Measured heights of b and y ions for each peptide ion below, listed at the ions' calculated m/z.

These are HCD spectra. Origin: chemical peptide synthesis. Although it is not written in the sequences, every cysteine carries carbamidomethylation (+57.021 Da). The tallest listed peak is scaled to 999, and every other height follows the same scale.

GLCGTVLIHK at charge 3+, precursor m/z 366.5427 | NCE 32
• mz: 147.1128 | rel: 999 | label: y1
• mz: 171.1128 | rel: 884 | label: b2
• mz: 199.1315 | rel: 103 | label: y3^2
• mz: 255.6736 | rel: 25 | label: y4^2
• mz: 284.1717 | rel: 518 | label: y2
• mz: 305.2078 | rel: 61 | label: y5^2
• mz: 331.1435 | rel: 422 | label: b3
• mz: 384.2423 | rel: 389 | label: y7^2
• mz: 397.2558 | rel: 308 | label: y3
• mz: 464.2577 | rel: 782 | label: y8^2
• mz: 476.2577 | rel: 153 | label: b9^2
• mz: 489.2126 | rel: 27 | label: b5
• mz: 510.3398 | rel: 460 | label: y4
• mz: 609.4083 | rel: 281 | label: y5
• mz: 710.4559 | rel: 95 | label: y6
• mz: 767.4774 | rel: 91 | label: y7

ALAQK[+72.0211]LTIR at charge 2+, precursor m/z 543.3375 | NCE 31
• mz: 175.1190 | rel: 432 | label: y1
• mz: 185.1284 | rel: 999 | label: b2
• mz: 256.1656 | rel: 220 | label: b3
• mz: 288.2030 | rel: 173 | label: y2
• mz: 351.7291 | rel: 42 | label: y5^2
• mz: 384.2242 | rel: 51 | label: b4
• mz: 389.2507 | rel: 331 | label: y3
• mz: 415.7584 | rel: 145 | label: y6^2
• mz: 451.2769 | rel: 213 | label: y7^2
• mz: 456.2816 | rel: 18 | label: b8^2
• mz: 502.3347 | rel: 534 | label: y4
• mz: 507.8189 | rel: 7 | label: y8^2
• mz: 584.3402 | rel: 97 | label: b5
• mz: 697.4243 | rel: 32 | label: b6
• mz: 702.4509 | rel: 654 | label: y5
• mz: 798.4720 | rel: 3 | label: b7
• mz: 830.5094 | rel: 578 | label: y6
• mz: 901.5466 | rel: 924 | label: y7
• mz: 1014.6306 | rel: 14 | label: y8

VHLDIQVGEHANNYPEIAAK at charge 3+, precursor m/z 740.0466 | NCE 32
• mz: 145.0972 | rel: 5 | label: y3^2
• mz: 147.1128 | rel: 389 | label: y1
• mz: 218.1499 | rel: 235 | label: y2
• mz: 237.1346 | rel: 999 | label: b2
• mz: 289.1870 | rel: 243 | label: y3
• mz: 350.2187 | rel: 170 | label: b3
• mz: 396.2185 | rel: 11 | label: y7^2
• mz: 402.2711 | rel: 78 | label: y4
• mz: 453.2400 | rel: 4 | label: y8^2
• mz: 465.2456 | rel: 106 | label: b4
• mz: 531.3137 | rel: 3 | label: y5
• mz: 545.7800 | rel: 14 | label: y10^2
• mz: 564.7935 | rel: 23 | label: b10^2
• mz: 578.3297 | rel: 58 | label: b5
• mz: 614.3094 | rel: 170 | label: y11^2
• mz: 628.3665 | rel: 286 | label: y6
• mz: 657.3335 | rel: 79 | label: b12^2
• mz: 706.3882 | rel: 42 | label: b6
• mz: 707.3415 | rel: 631 | label: y13^2
• mz: 714.3549 | rel: 6 | label: b13^2
• mz: 756.8757 | rel: 47 | label: y14^2
• mz: 795.8866 | rel: 87 | label: b14^2
• mz: 805.4567 | rel: 40 | label: b7
• mz: 844.4130 | rel: 71 | label: b15^2
• mz: 862.4781 | rel: 18 | label: b8
• mz: 877.4470 | rel: 70 | label: y16^2
• mz: 905.4727 | rel: 37 | label: y8
• mz: 908.9343 | rel: 100 | label: b16^2
• mz: 934.9605 | rel: 106 | label: y17^2
• mz: 991.5025 | rel: 291 | label: y18^2
• mz: 1000.9949 | rel: 20 | label: b18^2
• mz: 1019.5156 | rel: 94 | label: y9
• mz: 1090.5527 | rel: 171 | label: y10
• mz: 1128.5796 | rel: 6 | label: b10
• mz: 1227.6117 | rel: 44 | label: y11
• mz: 1313.6597 | rel: 11 | label: b12
• mz: 1413.6757 | rel: 64 | label: y13
• mz: 1512.7441 | rel: 49 | label: y14
• mz: 1590.7660 | rel: 15 | label: b14